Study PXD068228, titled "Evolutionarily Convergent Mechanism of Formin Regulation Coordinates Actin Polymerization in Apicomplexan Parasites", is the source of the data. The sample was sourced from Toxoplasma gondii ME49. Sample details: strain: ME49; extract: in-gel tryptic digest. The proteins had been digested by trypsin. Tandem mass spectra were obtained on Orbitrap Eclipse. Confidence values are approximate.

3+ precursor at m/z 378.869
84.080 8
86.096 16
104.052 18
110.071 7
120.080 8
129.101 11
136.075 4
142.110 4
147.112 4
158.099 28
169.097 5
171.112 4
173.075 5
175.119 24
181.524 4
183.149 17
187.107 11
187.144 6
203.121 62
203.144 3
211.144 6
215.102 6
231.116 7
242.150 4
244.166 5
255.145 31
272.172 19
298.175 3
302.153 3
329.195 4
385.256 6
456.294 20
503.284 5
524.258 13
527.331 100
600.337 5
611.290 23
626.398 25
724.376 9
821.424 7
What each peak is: 86.096 imm(L/I), 110.071 imm(H), 175.119 y1, 187.107 a2, 215.102 b2, 298.175 int(PLS), 524.258 y4, 611.290 y5, 724.376 y6, 821.424 y7
First choice: VDVPLSPHDR 0.99
Modifications: none
Chemical formula: C49H79N15O16
Monoisotopic mass: 1133.5829 Da
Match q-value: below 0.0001
Source protein: MIF4G-like type 2 domain-containing protein (TGME49_249610, S8G0Q1)
Observed mass: 1133.585 Da
Order not fixed by the main ion series: V1-D2, P7-D9
Further peaks fit a co-eluting peptide: MVAAIPR/2 at m/z 379.22, with 231.116 b2, 272.172 y2, 302.153 b3, 385.256 y3, 456.294 y4, 527.331 y5, 626.398 y6